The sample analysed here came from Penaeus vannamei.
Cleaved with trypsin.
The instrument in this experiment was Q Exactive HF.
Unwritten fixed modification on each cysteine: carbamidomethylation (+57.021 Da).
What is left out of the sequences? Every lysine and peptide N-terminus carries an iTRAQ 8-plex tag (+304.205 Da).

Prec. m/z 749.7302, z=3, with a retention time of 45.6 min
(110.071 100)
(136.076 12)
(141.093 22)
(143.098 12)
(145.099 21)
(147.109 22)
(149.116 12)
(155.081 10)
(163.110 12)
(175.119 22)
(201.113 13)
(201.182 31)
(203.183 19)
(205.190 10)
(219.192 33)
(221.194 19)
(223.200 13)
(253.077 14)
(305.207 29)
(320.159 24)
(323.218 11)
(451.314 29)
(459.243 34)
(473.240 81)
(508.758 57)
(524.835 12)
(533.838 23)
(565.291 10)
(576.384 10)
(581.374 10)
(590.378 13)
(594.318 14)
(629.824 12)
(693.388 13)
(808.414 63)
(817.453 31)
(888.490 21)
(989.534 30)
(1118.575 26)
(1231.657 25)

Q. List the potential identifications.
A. TGMVDHALETAGGNIISTR - 99%

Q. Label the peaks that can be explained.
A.
y1 175.119
y8 817.453
y9 888.490
y10 989.534
y11 1118.575
y12 1231.657
b3 594.318
b4 693.388
b5 808.414
b6(2+) 473.240
b7(2+) 508.758
b9(2+) 629.824
immonium H 110.071